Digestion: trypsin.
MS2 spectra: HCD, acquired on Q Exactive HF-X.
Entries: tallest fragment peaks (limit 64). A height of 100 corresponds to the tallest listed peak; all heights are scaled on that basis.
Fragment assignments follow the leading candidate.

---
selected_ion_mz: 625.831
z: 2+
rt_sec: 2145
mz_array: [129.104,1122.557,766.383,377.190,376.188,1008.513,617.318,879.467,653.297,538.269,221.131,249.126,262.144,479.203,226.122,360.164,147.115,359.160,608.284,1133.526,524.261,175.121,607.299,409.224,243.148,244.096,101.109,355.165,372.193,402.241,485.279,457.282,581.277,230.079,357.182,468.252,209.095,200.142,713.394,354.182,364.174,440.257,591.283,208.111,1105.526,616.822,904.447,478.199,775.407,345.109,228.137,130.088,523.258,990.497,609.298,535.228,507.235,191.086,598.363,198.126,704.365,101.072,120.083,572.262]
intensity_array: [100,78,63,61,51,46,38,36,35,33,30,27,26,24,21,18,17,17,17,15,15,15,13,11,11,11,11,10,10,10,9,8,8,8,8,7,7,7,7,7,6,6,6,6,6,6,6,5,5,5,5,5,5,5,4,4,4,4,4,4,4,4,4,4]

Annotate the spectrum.
a1 = 101.109; y1 = 175.121; b2-NH3 = 226.122; b2 = 243.148; int NE = 244.096; b3-H2O = 354.182; b3-NH3 = 355.165; int NEI = 357.182; b3 = 372.193; y3 = 409.224; a4 = 457.282; b4-NH3 = 468.252; b4 = 485.279; y4 = 538.269; b5 = 598.363; precursor-H2O++ = 616.822; precursor-NH3++ = 617.318; y5 = 653.297; b6 = 713.394; y6 = 766.383; y7 = 879.467; y8-H2O = 990.497; y8 = 1008.513; y9-NH3 = 1105.526; y9 = 1122.557

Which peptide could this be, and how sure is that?
KNEIIN[Deamidated]EYAR
Conf.: 99%

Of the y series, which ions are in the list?
y1, y3, y4, y5, y6, y7, y8 and y9.

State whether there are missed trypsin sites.
1 found, after K1.

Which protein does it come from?
Small ribosomal subunit protein uS15 (rpsO, A0AB35G1N5, Leuconostoc gelidum), residues 8 to 17.

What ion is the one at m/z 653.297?
The signal at m/z 653.297 is annotated y5: the last 5 residues (NEYAR), charge 1+.